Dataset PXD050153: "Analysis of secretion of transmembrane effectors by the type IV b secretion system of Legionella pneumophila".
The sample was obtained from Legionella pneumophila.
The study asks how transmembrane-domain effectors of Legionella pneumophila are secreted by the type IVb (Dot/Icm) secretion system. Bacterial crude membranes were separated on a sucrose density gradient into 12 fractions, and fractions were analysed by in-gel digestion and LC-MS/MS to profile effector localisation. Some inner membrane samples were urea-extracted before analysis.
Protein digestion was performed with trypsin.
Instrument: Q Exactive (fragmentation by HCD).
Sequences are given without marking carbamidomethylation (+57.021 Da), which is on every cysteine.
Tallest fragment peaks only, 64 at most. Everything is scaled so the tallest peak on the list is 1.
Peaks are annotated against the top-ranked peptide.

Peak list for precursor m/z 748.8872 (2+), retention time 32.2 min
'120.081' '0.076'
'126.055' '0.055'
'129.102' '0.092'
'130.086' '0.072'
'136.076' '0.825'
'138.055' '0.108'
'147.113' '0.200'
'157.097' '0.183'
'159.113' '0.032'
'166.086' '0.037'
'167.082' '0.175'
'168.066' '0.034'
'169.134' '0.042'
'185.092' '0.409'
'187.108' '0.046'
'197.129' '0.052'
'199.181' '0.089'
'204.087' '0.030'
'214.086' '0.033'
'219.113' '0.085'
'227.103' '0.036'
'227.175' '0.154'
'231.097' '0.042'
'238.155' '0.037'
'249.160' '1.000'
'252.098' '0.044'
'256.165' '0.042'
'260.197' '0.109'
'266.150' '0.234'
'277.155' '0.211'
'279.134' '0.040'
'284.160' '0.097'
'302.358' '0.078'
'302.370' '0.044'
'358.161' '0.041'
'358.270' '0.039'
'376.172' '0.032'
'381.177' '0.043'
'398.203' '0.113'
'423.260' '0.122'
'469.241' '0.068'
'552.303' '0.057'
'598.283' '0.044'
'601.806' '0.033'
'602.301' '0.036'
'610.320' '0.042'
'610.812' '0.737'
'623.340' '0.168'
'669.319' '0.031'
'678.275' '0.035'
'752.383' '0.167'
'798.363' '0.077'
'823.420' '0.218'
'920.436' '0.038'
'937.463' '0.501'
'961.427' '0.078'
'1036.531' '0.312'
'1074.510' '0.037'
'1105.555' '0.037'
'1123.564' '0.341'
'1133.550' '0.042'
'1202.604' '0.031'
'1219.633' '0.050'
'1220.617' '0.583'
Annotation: 147.113 -> y1 | 260.197 -> y2 | 423.260 -> y3 | 552.303 -> y4 | 623.340 -> y5 | 752.383 -> y6 | 823.420 -> y7 | 937.463 -> y8 | 1036.531 -> y9 | 1123.564 -> y10 | 1220.617 -> y11 | 610.812 -> y11^2+ | 277.155 -> b2 | 1074.510 -> b10 | 129.102 -> y1-H2O | 130.086 -> y1-NH3 | 920.436 -> y8-NH3 | 1105.555 -> y10-H2O | 1202.604 -> y11-H2O | 601.806 -> y11-H2O^2+ | 602.301 -> y11-NH3^2+ | 249.160 -> a2 | 157.097 -> internal PS-CO | 159.113 -> internal SV-CO | 167.082 -> internal PS-H2O | 185.092 -> internal PS | 187.108 -> internal SV | 266.150 -> internal PSV-H2O | 284.160 -> internal PSV | 398.203 -> internal PSVN | 469.241 -> internal PSVNA | 598.283 -> internal PSVNAQ[+0.9840] | 136.076 -> imm Y
Top hit: YLPSVNAQ[+0.9840]AEYLK - high
Modifications: deamidation on Q8
Precursor error: +2.7 ppm
Bond coverage: 11 of 12
Species: Legionella pneumophila
Precursor neutral mass: 1495.760 Da